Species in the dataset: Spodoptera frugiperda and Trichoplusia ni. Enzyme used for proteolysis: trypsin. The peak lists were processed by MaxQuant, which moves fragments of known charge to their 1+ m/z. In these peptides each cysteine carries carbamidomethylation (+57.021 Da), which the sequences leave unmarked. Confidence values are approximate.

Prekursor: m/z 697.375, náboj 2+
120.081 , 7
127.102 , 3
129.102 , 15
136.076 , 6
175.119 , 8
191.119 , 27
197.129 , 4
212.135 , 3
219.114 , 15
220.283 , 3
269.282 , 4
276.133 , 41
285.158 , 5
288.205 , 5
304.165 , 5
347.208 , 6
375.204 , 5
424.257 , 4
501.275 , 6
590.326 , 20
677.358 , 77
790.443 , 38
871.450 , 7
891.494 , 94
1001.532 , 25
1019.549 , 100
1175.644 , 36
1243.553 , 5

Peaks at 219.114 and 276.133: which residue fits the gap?
The distance between the peaks is 57.019, which fits the residue mass of glycine (G), 57.021.

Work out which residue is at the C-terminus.
It is arginine (R).

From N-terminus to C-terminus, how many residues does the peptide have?
Number of residues: 14.

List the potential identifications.
AFGVQTLSGTGSLR
Certainty: very strong, 99%

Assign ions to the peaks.
y1 at 175.119, y2 at 288.205, y6 at 590.326, y7 at 677.358, y8 at 790.443, y9 at 891.494, y10 at 1019.549, y12 at 1175.644, b2 at 219.114, b3 at 276.133, b4 at 375.204, y10-H2O at 1001.532, y10-H2O^2 at 501.275, a2 at 191.119, a4 at 347.208, int GVQ at 285.158, int FGV at 304.165, immonium F at 120.081